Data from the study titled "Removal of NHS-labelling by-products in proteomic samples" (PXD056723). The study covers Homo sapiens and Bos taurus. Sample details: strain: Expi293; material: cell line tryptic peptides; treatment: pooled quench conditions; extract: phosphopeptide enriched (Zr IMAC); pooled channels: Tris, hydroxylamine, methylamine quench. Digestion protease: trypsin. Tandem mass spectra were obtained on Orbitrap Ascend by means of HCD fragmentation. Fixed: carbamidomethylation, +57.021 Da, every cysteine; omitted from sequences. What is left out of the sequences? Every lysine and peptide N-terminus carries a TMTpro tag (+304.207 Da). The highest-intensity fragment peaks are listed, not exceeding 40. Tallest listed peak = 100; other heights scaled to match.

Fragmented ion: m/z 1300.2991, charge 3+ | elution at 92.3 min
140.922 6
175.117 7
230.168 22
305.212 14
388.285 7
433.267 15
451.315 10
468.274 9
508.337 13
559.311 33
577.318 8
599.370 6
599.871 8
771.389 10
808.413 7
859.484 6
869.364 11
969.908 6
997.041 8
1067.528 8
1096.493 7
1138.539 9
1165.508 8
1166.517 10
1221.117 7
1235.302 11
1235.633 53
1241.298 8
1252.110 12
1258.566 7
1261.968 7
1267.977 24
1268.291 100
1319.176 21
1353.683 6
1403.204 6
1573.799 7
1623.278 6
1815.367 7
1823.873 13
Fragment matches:
| m/z | ion |
|---|---|
| 305.21 | tag ion |
| 433.27 | b1 |
| 451.32 | y1 |
| 508.34 | y2 |
| 559.31 | b3-H3PO4 |
| 599.37 | y5++ |
| 599.87 | y5++ isotope |
| 771.39 | b5-H3PO4 |
| 869.36 | b5 |
| 1096.49 | b7 |
| 1165.51 | b8-H3PO4 |
| 1166.52 | b8-H3PO4 isotope |
Proposed sequence: QGS(ph)PDQVS(ph)PVSEMTSTSLYQDKQEGK (0.65); else QGS(ph)PDQVSPVSEMTSTS(ph)LYQDKQEGK (0.05); else QGS(ph)PDQVSPVS(ph)EMTSTSLYQDKQEGK (0.05); else QGS(ph)PDQVSPVSEMTS(ph)TSLYQDKQEGK (0.05)
These differ only in where the modification sits.
Precursor neutral mass: 3897.875 Da